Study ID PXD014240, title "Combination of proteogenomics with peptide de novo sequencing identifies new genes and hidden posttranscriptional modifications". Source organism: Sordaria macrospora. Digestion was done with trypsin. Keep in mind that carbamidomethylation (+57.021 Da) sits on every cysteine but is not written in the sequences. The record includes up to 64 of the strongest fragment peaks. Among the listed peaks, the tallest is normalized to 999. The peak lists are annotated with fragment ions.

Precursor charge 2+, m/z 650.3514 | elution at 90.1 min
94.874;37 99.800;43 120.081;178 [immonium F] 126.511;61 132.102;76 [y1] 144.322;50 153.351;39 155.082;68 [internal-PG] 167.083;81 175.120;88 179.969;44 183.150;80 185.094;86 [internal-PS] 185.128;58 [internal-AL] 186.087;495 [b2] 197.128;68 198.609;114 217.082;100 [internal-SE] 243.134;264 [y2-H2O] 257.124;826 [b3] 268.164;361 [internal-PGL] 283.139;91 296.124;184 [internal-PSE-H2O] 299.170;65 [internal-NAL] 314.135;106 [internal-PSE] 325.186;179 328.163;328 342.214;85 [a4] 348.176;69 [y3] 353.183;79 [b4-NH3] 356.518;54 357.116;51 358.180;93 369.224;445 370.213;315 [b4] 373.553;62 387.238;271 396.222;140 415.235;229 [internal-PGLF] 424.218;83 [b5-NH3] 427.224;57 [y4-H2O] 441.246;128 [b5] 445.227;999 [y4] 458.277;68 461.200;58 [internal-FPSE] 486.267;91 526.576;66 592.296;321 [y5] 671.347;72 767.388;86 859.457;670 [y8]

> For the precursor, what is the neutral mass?
(m/z − 1.00728) × 2 = 1298.688 Da.

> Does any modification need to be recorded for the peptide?
None to report.

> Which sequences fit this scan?
ANALAPGLFPSEL
Est. probability: 0.99
Not ruled out: none in contention

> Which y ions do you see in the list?
y1, y3, y4, y5 and y8.

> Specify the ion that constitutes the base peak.
Ion: y4. m/z: 445.227. Corresponds to the last 4 residues (PSEL), charge 1+.

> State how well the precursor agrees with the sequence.
m/z calculated: 650.3508. Resulting error: +0.9 ppm.

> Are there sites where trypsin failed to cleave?
No missed cleavages.